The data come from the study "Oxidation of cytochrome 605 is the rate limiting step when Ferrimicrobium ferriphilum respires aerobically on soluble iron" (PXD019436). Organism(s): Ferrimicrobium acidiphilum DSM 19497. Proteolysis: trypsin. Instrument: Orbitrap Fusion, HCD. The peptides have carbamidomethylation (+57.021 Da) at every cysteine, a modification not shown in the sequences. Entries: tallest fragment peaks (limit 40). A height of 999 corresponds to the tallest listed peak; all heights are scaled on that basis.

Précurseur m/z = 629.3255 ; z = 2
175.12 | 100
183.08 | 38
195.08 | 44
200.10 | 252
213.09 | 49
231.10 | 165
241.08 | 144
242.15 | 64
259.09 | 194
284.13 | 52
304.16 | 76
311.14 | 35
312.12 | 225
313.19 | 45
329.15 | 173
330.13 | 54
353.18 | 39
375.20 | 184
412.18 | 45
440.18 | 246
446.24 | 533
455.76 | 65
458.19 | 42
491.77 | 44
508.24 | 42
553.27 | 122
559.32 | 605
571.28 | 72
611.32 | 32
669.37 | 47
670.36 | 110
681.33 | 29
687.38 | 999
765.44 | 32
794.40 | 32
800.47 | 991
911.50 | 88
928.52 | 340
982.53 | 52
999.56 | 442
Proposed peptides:
#1 EQ(+0.98)AQLQIAAER 95%
Modified residues: deamidation on Q2; Monoisotopic mass: 1256.6361 Da; Intensity explained: 93%; Backbone bonds with an ion: 9 of 10; Protein match: ATP synthase subunit b (atpF, A0A0D8FWR0); Protein positions: 116-126; Residues whose order the peaks leave open: E1-Q2
Explained peaks:
y1 175.12
internal-AQ 200.10
a2 231.10
b2-H2O 241.08
internal-QL 242.15
b2 259.09
y2 304.16
b3-H2O 312.12
internal-AQL 313.19
internal-Q(+0.98)AQ 329.15
b3 330.13
y3 375.20
b4-H2O 440.18
y4 446.24
y8-H2O++ 455.76
b4 458.19
y9-NH3++ 491.77
b5-H2O 553.27
y5 559.32
b5 571.28
y6-H2O 669.37
y6-NH3 670.36
y6 687.38
y7 800.47
y8-NH3 911.50
y8 928.52
y9-NH3 982.53
y9 999.56